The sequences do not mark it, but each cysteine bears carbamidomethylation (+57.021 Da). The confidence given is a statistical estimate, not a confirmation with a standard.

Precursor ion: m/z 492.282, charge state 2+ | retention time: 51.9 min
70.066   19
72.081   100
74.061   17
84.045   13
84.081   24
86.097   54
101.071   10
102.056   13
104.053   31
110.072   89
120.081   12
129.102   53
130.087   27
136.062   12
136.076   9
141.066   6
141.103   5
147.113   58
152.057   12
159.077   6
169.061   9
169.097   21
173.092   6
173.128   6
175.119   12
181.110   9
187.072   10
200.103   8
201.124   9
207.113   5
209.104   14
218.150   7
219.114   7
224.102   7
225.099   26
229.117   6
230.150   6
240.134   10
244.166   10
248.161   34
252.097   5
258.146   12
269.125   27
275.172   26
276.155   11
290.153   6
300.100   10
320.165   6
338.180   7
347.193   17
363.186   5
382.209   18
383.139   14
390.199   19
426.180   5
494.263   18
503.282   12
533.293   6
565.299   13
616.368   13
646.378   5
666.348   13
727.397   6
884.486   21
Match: HSIIGIDTK
ID confidence: secure
Modified residues: none; Theoretical neutral mass: 982.5447 Da; Explained intensity: 39%; Organism: Caenorhabditis elegans; Observed mass: 982.549 Da
Assigned peaks:
- 74.061: imm. T
- 84.081: imm. K-NH3
- 86.097: imm. L/I
- 110.072: imm. H
- 129.102: y(1)-H2O
- 130.087: y(1)-NH3
- 147.113: y(1)
- 225.099: b(2)
- 230.150: y(2)-H2O
- 248.161: y(2)
- 258.146: y(5)-H2O^2
- 338.180: b(3)
- 363.186: y(3)
- 533.293: y(5)
- 646.378: y(6)

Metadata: Organisms in this study: Caenorhabditis elegans and Homo sapiens. The enzyme used for digestion was trypsin. Which instrument and fragmentation? Q Exactive HF and HCD.